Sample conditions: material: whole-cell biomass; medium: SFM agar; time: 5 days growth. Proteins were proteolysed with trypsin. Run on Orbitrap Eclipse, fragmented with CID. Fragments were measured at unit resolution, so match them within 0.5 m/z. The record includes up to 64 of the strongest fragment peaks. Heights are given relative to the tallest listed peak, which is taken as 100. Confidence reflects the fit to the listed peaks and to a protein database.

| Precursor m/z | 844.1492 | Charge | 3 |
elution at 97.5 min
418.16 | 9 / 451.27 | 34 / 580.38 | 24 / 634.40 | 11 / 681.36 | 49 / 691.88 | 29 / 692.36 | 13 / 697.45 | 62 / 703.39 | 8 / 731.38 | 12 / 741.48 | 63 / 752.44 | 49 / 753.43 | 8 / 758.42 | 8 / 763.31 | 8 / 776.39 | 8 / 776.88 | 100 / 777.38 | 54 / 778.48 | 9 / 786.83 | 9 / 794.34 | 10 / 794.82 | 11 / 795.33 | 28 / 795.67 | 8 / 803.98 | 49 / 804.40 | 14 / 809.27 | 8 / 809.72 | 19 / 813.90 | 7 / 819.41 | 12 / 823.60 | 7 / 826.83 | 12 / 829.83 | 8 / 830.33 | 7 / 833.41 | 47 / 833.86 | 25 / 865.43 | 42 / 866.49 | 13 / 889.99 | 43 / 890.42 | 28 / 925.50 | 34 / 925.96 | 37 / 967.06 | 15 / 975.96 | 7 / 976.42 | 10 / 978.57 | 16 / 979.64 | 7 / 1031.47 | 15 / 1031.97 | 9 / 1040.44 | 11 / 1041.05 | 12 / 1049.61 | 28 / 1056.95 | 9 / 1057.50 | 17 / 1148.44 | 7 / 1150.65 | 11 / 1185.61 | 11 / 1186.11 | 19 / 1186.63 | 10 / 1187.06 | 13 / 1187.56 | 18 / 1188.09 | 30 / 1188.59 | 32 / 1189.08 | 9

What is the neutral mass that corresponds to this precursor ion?
Applying (m/z − 1.00728) × 3 yields 2529.426 Da.

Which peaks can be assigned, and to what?
451.27 y1, 580.38 y2, 681.36 y3, 752.44 y4, 865.43 y5, 978.57 y6, 1049.61 y7, 758.42 y11^2, 1057.50 y18^2, 418.16 b1, 703.39 b4, 634.40 b10^2, 691.88 b11^2, 741.48 b12^2, 776.88 b13^2, 833.41 b14^2, 889.99 b15^2, 925.96 b16^2, 975.96 b17^2, 1041.05 b18^2, 967.06 b17-H2O^2, 753.43 y4 iso1, 866.49 y5 iso1, 979.64 y6 iso1

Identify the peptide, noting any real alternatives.
(+304.21)-IGDIVAAAHDDVAIIATEK(+304.21) 0.99

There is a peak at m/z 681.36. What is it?
The signal at m/z 681.36 is annotated y3: the last 3 residues (TEK), charge 1+.